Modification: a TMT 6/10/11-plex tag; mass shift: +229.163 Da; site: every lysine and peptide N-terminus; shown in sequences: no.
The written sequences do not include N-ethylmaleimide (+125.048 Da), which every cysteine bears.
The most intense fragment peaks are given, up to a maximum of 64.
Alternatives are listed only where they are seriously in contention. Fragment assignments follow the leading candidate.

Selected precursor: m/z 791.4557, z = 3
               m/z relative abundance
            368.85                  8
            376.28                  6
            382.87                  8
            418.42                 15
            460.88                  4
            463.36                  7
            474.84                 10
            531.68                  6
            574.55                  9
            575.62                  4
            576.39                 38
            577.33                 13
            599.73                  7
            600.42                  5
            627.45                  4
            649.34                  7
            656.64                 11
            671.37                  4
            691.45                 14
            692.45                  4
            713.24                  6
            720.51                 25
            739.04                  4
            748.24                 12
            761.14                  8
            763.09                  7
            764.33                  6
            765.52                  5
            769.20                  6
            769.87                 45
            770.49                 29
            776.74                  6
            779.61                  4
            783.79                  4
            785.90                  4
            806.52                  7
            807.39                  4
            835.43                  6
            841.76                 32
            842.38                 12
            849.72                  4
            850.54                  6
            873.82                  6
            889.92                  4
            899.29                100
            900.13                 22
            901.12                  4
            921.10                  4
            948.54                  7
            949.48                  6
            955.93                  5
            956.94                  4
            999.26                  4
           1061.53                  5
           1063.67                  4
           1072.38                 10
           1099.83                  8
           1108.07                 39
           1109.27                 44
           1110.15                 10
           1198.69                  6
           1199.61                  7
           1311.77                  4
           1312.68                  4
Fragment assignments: 474.84 b6²⁺; 656.64 y7²⁺ or b9²⁺; 713.24 y8²⁺; 770.49 y9²⁺; 921.10 b12²⁺; 1061.53 b7; 1099.83 b13²⁺; 1198.69 y6
Best hit: TEEEDDLIHTKAKR
Certainty: highly likely
Alternatives: none found
Elemental formula: C94[13C]12H177N24[15N]3O33
Theoretical neutral mass: 2371.3316 Da
Mass error: +5.8 ppm
Bonds covered: 6 of 13
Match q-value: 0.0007
Protein match: Cytokine receptor-like factor 2 (Crlf2, A0A0R4J0F5)
Position in protein: 300-313
Species: Mus musculus
Measured neutral mass: 2371.345 Da
Order not fixed by the main ion series: T1-D5, H9-A12

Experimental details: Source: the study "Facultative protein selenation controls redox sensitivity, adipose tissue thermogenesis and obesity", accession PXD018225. The specimen is from Mus musculus. The enzyme used for digestion was trypsin. Mass spectrometer: LTQ Orbitrap Velos. Fragmentation method: CID. MS2 resolution: low (0.5 m/z tolerance).